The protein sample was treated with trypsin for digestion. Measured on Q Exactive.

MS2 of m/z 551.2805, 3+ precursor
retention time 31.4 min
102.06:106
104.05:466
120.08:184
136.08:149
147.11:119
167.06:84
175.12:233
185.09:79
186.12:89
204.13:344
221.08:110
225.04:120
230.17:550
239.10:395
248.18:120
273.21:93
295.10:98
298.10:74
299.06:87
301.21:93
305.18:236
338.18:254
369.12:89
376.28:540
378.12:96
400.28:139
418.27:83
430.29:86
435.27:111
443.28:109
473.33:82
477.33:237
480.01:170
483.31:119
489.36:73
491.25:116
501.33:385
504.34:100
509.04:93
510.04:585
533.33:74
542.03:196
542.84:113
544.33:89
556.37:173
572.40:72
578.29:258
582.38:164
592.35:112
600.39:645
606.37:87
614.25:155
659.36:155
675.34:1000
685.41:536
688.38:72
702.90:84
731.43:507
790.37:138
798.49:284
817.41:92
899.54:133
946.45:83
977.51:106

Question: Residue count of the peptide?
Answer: Residues: 13.

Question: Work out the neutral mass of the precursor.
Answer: 1650.820 Da, which is the difference m/z − 1.00728 multiplied by 3.

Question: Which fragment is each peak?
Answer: 175.12 = y1 +R | 491.25 = y4 +STQ | 578.29 = y5 +S | 675.34 = y6 +P | 338.18 = y6 2+ | 790.37 = y7 +D | 301.21 = b1 +[TMT6plex]-A | 400.28 = b2 +V | 501.33 = b3 +T | 600.39 = b4 +V | 731.43 = b5 +M | 977.51 = b7 +MD | 483.31 = b3-H2O | 582.38 = b4-H2O | 273.21 = a1 | 473.33 = a3 | 572.40 = a4 | 378.12 = int MMD | 104.05 = imm(M) | 230.17 = whole tag

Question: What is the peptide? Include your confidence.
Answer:
#1 [TMT6plex]-AVTVMMDPSSTQR, 0.99

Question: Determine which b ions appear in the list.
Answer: b1, b2, b3, b4, b5 and b7.

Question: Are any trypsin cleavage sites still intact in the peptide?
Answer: Zero.

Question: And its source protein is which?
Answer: Exportin-5 (Xpo5, Q924C1), residues 16 to 28.

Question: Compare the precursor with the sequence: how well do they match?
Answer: The m/z should be 551.2830 in theory, so the error is -4.6 ppm.